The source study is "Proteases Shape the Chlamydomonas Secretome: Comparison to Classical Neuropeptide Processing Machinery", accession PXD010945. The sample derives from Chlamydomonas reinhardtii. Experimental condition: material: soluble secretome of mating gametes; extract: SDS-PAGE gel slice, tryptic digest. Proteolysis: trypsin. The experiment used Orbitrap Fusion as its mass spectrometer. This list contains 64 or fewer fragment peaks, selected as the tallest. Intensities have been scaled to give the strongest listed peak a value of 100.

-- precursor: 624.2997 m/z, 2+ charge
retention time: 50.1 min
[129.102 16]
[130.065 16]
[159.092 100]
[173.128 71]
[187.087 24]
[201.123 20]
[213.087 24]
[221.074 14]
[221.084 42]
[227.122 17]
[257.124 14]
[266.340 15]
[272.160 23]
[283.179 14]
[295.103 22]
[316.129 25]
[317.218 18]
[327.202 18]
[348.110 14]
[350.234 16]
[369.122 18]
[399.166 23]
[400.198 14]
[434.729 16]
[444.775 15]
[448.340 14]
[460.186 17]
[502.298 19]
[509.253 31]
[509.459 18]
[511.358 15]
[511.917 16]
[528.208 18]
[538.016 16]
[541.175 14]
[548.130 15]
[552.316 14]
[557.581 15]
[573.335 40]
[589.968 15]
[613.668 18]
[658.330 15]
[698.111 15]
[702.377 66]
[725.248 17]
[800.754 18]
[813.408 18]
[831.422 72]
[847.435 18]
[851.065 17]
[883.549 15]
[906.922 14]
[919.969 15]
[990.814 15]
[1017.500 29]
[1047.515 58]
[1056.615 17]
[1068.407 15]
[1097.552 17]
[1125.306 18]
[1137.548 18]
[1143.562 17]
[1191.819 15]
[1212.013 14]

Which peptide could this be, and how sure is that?
1) ETWEEANAAVK: near certain, 99%

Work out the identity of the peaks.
{"y3": 317.218, "y5": 502.298, "y6": 573.335, "y7": 702.377, "y8": 831.422, "y9": 1017.500, "y9++": 509.253, "y1-H2O": 129.102, "y8-H2O": 813.408, "b2-H2O": 213.087, "b3-H2O": 399.166, "b4-H2O": 528.208, "int. ANA": 257.124, "imm(W)": 159.092}

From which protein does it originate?
Uncharacterized protein (CHLRE_06g285200v5, A8J286), residues 149 to 159.